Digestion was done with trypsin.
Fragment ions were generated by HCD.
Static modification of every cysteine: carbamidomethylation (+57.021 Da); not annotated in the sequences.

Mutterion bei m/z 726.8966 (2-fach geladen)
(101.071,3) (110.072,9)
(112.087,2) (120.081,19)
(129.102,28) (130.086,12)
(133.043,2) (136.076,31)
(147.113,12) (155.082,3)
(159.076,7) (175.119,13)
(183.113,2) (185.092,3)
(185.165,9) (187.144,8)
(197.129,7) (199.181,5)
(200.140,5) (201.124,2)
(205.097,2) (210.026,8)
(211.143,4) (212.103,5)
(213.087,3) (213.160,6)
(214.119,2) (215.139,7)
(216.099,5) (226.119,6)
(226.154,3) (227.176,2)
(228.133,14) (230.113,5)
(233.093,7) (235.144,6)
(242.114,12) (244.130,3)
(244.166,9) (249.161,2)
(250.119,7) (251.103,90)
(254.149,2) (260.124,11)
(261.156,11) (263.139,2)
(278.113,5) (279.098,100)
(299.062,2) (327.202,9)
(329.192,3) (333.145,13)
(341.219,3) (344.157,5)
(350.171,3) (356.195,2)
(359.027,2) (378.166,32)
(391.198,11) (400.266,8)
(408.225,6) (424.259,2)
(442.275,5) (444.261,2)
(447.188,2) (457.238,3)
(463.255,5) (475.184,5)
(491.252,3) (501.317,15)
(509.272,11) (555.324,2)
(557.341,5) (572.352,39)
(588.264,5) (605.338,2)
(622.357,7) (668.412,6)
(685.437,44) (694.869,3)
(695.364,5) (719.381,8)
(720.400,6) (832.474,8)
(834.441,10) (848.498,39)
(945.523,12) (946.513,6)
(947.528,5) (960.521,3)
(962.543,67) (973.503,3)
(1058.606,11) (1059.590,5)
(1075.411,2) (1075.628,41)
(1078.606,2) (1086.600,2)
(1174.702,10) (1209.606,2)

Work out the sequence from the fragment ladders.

The precursor m/z of 726.8966 at charge 2+ translates to a neutral mass of 1451.779 Da.

We read the y series from the C-terminus, starting from water plus a proton (19.018):
y1 147.113: +128.095 = K
y2 244.166: +97.053 = P
y3 400.266: +156.100 = R
y4 501.317: +101.051 = T
y5 572.352: +71.035 = A
y6 685.437: +113.085 = L/I
y7 848.498: +163.061 = Y
y8 962.543: +114.045 = N
y9 1075.628: +113.085 = L/I
y10 1174.702: +99.074 = V
End of the y ladder to MH+: 278.08 = possibly D + Y, or M + M(+15.99) (order not shown)

b ions: N-terminus first, starting mass one proton (1.007):
b2 279.098: +278.091 = possibly D + Y, or F + M, or M + M(+15.99) (order not shown)
b3 378.166: +99.068 = V
b4 491.252: +113.086 = L/I

That gives [278.091]VLNYLATRPK; these steps do not settle the rest. Any L could be I.

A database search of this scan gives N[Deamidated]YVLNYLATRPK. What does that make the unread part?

278.091 Da is N[Deamidated]Y, whose residues add up to 278.090.
Whole peptide: calculated 1451.777 Da, measured 1451.779.

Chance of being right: 99%
Ion assignments: 147.113 y1 | 244.166 y2 | 400.266 y3 | 501.317 y4 | 572.352 y5 | 685.437 y6 | 848.498 y7 | 962.543 y8 | 1075.628 y9 | 1174.702 y10 | 279.098 b2 | 378.166 b3 | 491.252 b4 | 129.102 y1-H2O | 130.086 y1-NH3 | 226.154 y2-H2O | 555.324 y5-NH3 | 668.412 y6-NH3 | 945.523 y8-NH3 | 1058.606 y9-NH3 | 588.264 b5-NH3 | 251.103 a2 | 350.171 a3 | 463.255 a4 | 185.165 internal VL-CO | 200.140 internal LN-CO | 213.160 internal VL | 228.133 internal LN | 235.144 internal YV-CO | 250.119 internal NY-CO | 263.139 internal YV | 278.113 internal NY | 327.202 internal VLN | 329.192 internal ATR | 391.198 internal LNY | 442.275 internal LATR | 112.087 imm R-NH3 | 136.076 imm Y